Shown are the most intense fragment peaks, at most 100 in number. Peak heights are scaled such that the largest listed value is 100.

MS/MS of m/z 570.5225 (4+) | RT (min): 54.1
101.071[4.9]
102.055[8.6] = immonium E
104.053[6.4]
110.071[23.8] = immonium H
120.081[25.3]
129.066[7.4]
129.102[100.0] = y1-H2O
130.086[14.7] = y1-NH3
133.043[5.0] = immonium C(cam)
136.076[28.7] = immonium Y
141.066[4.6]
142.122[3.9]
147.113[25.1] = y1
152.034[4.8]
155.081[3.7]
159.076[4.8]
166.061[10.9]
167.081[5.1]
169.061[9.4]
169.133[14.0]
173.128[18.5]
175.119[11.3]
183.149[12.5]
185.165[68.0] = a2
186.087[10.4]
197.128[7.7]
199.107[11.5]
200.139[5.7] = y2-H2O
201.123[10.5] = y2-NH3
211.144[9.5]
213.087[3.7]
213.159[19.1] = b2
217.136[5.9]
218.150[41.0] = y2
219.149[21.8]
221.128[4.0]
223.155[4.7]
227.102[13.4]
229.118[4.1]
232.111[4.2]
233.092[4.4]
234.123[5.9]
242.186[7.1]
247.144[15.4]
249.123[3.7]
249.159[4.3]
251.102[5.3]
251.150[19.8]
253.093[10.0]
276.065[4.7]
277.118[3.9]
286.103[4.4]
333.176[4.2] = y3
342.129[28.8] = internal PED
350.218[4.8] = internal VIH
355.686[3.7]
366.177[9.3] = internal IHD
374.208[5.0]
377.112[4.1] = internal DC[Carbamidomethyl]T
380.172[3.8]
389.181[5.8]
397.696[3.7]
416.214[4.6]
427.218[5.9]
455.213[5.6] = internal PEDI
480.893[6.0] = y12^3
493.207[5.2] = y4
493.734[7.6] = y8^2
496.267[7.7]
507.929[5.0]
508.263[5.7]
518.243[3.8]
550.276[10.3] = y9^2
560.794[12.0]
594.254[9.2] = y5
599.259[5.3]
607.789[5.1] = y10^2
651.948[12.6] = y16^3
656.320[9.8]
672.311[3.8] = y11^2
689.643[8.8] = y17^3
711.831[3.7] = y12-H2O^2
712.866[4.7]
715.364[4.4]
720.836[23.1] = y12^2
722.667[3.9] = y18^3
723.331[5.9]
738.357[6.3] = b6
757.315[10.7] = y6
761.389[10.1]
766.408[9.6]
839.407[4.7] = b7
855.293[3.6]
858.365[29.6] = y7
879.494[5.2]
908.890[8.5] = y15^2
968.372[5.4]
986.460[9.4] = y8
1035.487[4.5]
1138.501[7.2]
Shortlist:
1. LVIHDC[Carbamidomethyl]TPEDIKTYTC[Carbamidomethyl]DAK: 0.99
Chemical formula: C97H155N25O34S2
Error: -0.0 ppm
Explained intensity: 55%
Backbone bonds with an ion: 17 of 18
Neutral mass: 2278.061 Da

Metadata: The sample analysed here came from Homo sapiens. The sample: method: strong cation exchange fractionation; extract: strong cation exchange peptide fraction; fraction: SCX fraction 5. The proteins underwent trypsin digestion. The data were collected using HCD fragmentation.